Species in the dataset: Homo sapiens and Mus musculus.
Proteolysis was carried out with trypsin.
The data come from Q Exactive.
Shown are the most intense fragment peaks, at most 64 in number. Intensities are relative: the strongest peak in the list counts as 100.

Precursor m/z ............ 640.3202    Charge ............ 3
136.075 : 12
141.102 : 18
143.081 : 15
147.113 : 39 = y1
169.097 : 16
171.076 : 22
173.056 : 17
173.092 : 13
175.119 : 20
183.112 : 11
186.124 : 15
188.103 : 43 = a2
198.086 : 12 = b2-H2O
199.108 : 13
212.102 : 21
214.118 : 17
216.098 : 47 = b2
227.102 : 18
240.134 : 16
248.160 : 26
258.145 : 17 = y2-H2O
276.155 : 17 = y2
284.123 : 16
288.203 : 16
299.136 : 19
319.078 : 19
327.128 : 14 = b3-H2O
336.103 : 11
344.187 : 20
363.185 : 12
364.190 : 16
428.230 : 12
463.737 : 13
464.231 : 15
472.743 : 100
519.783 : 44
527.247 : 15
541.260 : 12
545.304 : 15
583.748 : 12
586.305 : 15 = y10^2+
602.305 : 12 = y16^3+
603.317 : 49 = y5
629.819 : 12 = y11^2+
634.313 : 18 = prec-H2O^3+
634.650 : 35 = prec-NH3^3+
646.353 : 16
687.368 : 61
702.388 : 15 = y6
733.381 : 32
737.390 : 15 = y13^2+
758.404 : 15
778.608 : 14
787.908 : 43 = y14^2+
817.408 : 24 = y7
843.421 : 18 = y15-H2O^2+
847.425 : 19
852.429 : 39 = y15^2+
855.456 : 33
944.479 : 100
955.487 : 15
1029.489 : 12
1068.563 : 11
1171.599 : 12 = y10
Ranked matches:
  NTETSKSPEKDVPMVEK, probability 99%
Theoretical neutral mass: 1917.9354 Da
Error: +1.8 ppm
Backbone bonds with an ion: 11 of 16
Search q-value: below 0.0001
Source protein: AP-3 complex subunit delta-1 (AP3D1, O14617)
Residues: 823-839
Order not shown by the fragments: S5-K6, P8-K10, P13-V15